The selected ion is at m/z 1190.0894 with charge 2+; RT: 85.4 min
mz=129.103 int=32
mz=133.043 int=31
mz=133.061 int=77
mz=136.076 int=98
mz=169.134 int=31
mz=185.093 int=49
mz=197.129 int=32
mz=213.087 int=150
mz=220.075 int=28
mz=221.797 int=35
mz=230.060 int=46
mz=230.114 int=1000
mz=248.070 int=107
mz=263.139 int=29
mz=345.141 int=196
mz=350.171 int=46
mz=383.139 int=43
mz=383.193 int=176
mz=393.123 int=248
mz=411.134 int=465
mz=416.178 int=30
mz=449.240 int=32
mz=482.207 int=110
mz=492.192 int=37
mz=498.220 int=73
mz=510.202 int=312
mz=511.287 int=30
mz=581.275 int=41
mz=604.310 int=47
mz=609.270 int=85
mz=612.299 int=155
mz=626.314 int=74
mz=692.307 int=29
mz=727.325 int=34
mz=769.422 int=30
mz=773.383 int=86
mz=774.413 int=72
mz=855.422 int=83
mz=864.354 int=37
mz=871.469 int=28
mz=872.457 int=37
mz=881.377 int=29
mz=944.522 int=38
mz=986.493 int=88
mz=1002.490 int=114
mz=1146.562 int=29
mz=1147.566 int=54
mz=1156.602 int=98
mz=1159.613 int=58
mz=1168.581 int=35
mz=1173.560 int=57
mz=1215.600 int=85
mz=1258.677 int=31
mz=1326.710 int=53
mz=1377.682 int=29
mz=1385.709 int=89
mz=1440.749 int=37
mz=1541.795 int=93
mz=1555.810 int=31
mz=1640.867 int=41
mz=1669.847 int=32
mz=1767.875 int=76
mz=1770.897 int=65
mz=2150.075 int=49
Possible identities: {"C[+57.0215]SYVVTNGLGINVFKDPVADPN": "99%"}
Mods: carbamidomethylation on C1 | Molecular formula: C105H163N27O34S | Intensity explained: 79% | Bonds covered: 17 of 21 | From protein: Nicotinamide phosphoribosyltransferase (NAMPT, P43490) | Position in protein: 401-422 | Precursor neutral mass: 2378.164 Da
Assigned peaks: 230.11: y2, 411.13: b3, 510.20: b4, 393.12: b3-H2O, 345.14: y3, 383.19: internal-DPVA, 612.30: y6, 213.09: y2-NH3, 1002.49: y9, 482.21: a4, 248.07: b2, 136.08: immonium Y, 1385.71: y13, 609.27: b5, 1215.60: y11, 855.42: y8, 133.06: y1, 1767.88: b16, 498.22: y5-NH3, 1770.90: y17, 2150.08: b20, 230.06: b2-H2O, 350.17: internal-SYV, 383.14: a3, 581.28: a5, 492.19: b4-H2O, 864.35: b8-NH3, 727.33: y7, 449.24: internal-SYVV, 1669.85: y16, 197.13: internal-PV, 1555.81: y15, 169.13: internal-PV-CO, 133.04: a1, 416.18: y4, 692.31: b6-H2O, 1377.68: b13, 263.14: internal-YV, 881.38: b8, 1146.56: b11-H2O, 220.08: a2

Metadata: The sample material stems from Homo sapiens. The sample: material: bladder tissue; method: LC-MS/MS, Q Exactive HF. Acquired with HCD fragmentation.